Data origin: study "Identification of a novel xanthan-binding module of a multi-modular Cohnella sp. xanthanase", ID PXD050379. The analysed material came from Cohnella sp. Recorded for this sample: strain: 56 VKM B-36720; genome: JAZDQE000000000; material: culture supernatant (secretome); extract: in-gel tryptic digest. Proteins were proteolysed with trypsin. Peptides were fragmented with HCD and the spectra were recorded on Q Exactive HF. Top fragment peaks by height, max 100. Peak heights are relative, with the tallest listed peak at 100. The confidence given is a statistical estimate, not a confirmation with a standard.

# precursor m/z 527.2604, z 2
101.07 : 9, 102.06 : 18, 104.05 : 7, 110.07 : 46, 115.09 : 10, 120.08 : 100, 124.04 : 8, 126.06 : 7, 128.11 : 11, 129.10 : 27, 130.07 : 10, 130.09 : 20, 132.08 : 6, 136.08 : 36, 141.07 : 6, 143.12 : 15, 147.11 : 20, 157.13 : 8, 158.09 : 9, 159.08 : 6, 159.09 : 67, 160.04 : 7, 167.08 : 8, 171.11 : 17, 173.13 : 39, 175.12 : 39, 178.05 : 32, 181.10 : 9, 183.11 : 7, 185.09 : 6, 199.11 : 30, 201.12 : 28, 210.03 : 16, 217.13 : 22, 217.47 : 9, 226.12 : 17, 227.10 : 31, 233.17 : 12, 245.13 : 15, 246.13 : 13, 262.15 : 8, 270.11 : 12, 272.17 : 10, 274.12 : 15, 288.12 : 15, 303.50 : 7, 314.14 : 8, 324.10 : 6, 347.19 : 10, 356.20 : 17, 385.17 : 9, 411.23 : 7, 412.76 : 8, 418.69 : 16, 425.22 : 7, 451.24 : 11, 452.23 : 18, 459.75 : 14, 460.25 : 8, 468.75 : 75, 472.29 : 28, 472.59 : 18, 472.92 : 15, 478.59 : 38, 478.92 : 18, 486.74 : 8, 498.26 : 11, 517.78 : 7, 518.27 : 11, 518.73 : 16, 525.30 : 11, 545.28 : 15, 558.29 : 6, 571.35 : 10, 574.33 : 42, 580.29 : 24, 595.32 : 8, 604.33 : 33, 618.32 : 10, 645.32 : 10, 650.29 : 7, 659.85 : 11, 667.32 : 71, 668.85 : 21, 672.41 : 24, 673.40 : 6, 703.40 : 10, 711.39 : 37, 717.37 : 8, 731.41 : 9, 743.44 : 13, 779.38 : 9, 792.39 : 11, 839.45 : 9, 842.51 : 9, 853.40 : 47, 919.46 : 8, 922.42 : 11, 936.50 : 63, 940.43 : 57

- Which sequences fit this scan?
  ISWSQYNR (confidence 99%)

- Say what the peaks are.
  immonium Q at 101.07; immonium Y at 136.08; y1-17 at 158.09; immonium W at 159.09; a2 at 173.13; y1 at 175.12; b2-18 at 183.11; b2 at 201.12; y6-17^2 at 418.69; y3 at 452.23; y4 at 580.29; y5-17 at 650.29; y5 at 667.32; y6 at 853.40; y7-18 at 922.42; y7 at 940.43

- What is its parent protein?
  Alpha-mannosidase (KB449_02775, A0ABT6TBB3, Cohnella hashimotonis), residues 385 to 392.

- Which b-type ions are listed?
  b2.

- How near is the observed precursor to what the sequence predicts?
  The calculated value is m/z 527.2592, and the resulting error is +2.2 ppm.

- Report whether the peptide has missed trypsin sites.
  No missed cleavages.